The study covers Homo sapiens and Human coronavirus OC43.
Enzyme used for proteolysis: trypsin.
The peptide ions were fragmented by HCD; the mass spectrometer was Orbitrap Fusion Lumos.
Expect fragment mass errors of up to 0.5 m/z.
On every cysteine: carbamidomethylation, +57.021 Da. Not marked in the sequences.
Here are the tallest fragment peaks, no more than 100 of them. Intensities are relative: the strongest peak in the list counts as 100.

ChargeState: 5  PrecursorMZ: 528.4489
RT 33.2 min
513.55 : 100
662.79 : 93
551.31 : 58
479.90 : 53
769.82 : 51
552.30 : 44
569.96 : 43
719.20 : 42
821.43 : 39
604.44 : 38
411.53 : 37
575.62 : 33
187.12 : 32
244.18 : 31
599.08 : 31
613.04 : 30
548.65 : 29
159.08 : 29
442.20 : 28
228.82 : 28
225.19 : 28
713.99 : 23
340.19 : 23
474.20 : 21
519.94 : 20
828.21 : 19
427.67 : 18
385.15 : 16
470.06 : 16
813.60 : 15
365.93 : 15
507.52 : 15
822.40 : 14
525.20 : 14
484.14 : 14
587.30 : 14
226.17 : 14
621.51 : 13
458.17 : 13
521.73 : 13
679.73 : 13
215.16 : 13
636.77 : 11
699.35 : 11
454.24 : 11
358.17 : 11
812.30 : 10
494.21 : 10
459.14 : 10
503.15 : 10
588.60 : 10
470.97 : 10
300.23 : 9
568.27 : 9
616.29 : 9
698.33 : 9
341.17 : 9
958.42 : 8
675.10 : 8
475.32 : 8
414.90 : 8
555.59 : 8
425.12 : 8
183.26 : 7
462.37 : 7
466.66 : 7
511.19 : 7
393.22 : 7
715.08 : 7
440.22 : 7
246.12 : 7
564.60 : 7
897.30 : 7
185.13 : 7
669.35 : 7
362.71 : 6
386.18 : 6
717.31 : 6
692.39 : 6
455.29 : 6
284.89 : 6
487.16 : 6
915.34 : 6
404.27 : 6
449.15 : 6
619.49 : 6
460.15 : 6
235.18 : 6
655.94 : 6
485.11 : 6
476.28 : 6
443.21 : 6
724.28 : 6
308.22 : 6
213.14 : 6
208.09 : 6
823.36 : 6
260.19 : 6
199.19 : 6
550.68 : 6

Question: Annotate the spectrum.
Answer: 474.20 y4, 587.30 y5, 724.28 y6, 821.43 y7, 958.42 y8, 613.04 y10++, 662.79 y11++, 769.82 y13++, 513.55 y13+++, 575.62 y14+++, 604.44 y15+++, 225.19 b2, 385.15 b3, 484.14 b4, 599.08 b5, 300.23 b5++, 828.21 b7, 915.34 b8, 458.17 b8++, 551.31 b9++, 479.90 y12+++ or y8++, 719.20 y12++ or y18+++, 159.08 imm W, 475.32 y4 13C, 485.11 b4 13C, 822.40 y7 13C

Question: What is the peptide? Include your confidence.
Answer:
- SHCVDDNSWTLVEHHPHLGLER, confident, 99%